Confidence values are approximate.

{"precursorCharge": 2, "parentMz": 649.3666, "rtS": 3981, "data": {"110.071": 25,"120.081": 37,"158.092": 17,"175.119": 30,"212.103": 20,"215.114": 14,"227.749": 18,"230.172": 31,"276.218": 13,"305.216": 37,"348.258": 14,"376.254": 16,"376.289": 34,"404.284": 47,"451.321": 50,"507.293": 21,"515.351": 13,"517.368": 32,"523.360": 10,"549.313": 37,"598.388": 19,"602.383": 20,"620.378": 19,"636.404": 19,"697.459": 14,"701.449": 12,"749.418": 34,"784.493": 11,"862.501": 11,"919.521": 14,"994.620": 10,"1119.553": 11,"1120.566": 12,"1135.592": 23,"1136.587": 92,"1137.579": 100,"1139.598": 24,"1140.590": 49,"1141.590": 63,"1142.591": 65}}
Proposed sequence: (tmtpro)-AMIELGFGR - 0.99
Modifications: a TMTpro tag on the N-terminus
Elemental formula: C52[13C]7H97N13[15N]2O15S
Error: +0.1 ppm
Cleavages seen: 7 of 8
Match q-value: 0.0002
Source protein: Metallophosphoesterase 1 (MPPE1, Q53F39)
Location: 2-10
Stretches of unproven order: F7-G8
Peak annotations: y1 (175.119) | y5 (549.313) | b1 (376.254) | b2 (507.293) | b3 (620.378) | b4 (749.418) | b5 (862.501) | b6 (919.521) | y1-NH3 (158.092) | y2-NH3 (215.114) | a1 (348.258) | imm F (120.081) | tag ion (305.216)

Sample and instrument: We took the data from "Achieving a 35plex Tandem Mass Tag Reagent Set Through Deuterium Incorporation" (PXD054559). The biological source of the sample is Homo sapiens. The study extends TMTpro isobaric tagging to a 35-plex set by adding deuterium-containing reporter variants, normalising non-deuterated and deuterated channels as separate sub-plexes joined by a bridge channel. The approach was applied to compare protein expression between human cell lines and to a cysteine chemoproteomics experiment for compounds binding Pin1 cysteine-113. Conditions of this sample: material: cells. Protein digestion was performed with trypsin. Dissociation method: HCD.